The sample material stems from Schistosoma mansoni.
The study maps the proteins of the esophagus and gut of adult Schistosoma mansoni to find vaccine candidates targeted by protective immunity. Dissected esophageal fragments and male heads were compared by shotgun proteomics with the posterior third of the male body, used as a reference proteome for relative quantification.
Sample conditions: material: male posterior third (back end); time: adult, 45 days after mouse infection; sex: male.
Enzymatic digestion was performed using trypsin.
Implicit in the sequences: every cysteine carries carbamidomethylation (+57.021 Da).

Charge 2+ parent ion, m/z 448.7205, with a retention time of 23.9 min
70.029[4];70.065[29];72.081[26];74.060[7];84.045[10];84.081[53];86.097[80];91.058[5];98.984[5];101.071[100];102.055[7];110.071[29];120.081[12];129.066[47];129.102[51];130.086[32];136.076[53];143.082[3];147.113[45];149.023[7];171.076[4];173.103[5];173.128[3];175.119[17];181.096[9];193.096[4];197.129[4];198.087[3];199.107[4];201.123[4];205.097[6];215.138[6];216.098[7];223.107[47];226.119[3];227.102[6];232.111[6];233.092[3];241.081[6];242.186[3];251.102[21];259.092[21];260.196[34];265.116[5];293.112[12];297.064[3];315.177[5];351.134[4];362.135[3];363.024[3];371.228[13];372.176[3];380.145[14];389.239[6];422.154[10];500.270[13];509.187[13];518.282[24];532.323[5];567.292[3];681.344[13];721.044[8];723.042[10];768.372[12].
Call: GASYEEIK
How sure: confident
Molecular formula: C39H61N9O15; Error: -2.5 ppm; Matched intensity: 75%; Backbone bonds with an ion: 6 of 7; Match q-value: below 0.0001; Measured neutral mass: 895.426 Da
Interpreted peaks: 84.045 -> imm. E-H2O, 84.081 -> imm. K-NH3, 86.097 -> imm. L/I, 101.071 -> a2, 102.055 -> imm. E, 129.066 -> b2, 129.102 -> y1-H2O, 130.086 -> y1-NH3, 136.076 -> imm. Y, 147.113 -> y1, 198.087 -> b3-H2O, 216.098 -> b3, 223.107 -> internal SY-CO, 233.092 -> internal SY-H2O, 241.081 -> internal EE-H2O, 242.186 -> y2-H2O, 251.102 -> internal SY, 259.092 -> internal EE, 260.196 -> y2, 265.116 -> internal YE-CO, 293.112 -> internal YE, 362.135 -> internal SYE-H2O, 371.228 -> y3-H2O, 372.176 -> internal EEI, 380.145 -> internal SYE, 389.239 -> y3, 422.154 -> internal YEE, 500.270 -> y4-H2O, 509.187 -> internal SYEE, 518.282 -> y4, 681.344 -> y5, 768.372 -> y6